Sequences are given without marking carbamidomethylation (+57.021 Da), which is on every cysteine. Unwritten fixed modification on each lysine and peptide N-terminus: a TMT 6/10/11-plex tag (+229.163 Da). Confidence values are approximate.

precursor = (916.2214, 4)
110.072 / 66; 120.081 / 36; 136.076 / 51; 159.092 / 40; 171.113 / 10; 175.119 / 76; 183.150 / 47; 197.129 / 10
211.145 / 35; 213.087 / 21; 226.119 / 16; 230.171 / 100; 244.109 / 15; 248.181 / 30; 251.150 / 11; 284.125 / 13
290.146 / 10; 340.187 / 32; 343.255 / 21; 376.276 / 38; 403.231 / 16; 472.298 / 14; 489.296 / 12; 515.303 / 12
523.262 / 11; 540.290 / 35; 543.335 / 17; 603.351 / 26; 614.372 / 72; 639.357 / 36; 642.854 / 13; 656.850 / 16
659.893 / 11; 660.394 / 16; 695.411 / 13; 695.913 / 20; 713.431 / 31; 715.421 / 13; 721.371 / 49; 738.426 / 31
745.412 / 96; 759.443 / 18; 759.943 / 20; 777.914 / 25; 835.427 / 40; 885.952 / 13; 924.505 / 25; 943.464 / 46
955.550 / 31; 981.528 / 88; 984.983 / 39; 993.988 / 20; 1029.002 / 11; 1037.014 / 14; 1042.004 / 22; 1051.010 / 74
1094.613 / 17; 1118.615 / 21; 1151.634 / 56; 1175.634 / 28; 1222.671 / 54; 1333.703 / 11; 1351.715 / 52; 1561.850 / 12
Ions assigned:
ion	m/z
y1	175.12
y2	290.15
y3	403.23
y4	540.29
y5	639.36
y6	738.43
y7	924.51
y8	981.53
y9	1094.61
y10	1151.63
y11	1222.67
y12	1351.72
y14	1561.85
b1	343.26
b2	472.30
b3	543.34
b4	614.37
b5	745.41
b7	955.55
b8	1118.62
b9	1175.63
b10²⁺	656.85
b11²⁺	721.37
b12²⁺	777.91
b13²⁺	835.43
b14²⁺	885.95
b15²⁺	943.46
b16²⁺	993.99
b17²⁺	1051.01
y4-NH3	523.26
y12-H2O	1333.70
b16-H2O²⁺	984.98
b17-H2O²⁺	1042.00
int(GL)	171.11
int(PL-CO)	183.15
int(PL)	211.15
int(GW)	244.11
int(HL)	251.15
int(PLE)	340.19
imm(H)	110.07
imm(Y)	136.08
imm(W)	159.09
whole tag	230.17
Candidates:
#1 LEAAMPLYGHELDTDTNPLEAGLGWVVHLDR - 99%
Theoretical neutral mass: 3660.8449 Da; Matched intensity: 80%; Bond coverage: 28 of 30; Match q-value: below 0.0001; Protein: Aminomethyltransferase (gcvT, Q31KT1); Residues: 239-269

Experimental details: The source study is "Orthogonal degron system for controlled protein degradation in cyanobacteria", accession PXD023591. The sample was taken from Synechococcus elongatus PCC 7942 = FACHB-805. The sample was digested using trypsin.